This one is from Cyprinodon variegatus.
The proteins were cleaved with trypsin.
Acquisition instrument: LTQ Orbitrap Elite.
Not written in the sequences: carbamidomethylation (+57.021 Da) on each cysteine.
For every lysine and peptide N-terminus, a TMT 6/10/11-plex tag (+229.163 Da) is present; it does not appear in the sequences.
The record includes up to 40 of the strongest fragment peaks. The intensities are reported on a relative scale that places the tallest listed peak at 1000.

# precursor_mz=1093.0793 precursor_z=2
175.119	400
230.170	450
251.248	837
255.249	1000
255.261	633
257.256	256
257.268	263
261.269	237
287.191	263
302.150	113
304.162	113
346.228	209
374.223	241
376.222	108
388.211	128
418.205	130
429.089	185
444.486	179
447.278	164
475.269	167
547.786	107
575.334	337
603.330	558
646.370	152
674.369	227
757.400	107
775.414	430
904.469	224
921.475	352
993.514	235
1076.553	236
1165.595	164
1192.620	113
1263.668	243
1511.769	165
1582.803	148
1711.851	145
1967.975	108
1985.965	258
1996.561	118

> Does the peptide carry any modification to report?
No, nothing to report.

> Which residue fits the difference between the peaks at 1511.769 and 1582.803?
A difference of 71.034 is observed; it matches alanine (A), residue mass 71.037.

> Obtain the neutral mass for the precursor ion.
With 1.00728 as the proton mass, (m/z − 1.00728) × 2 = 2184.144 Da.

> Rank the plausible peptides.
1. GSTQATFATAVLYVQNER - 99%

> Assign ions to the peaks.
  175.119 y1
  230.170 tag ion
  287.191 b1
  304.162 y2
  346.228 a2
  374.223 b2
  376.222 int(VLY)
  418.205 y3
  447.278 a3
  475.269 b3
  575.334 a4
  603.330 b4
  646.370 a5
  674.369 b5
  757.400 b6-H2O
  775.414 b6
  904.469 b7-H2O
  921.475 y7
  993.514 b8
  1076.553 b9-H2O
  1165.595 b10
  1192.620 y10
  1263.668 y11
  1511.769 y13
  1582.803 y14

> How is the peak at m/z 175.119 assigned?
What appears at m/z 175.119 is y1, namely the last residue (R), charge 1+.

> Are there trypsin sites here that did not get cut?
Missed cleavages: none.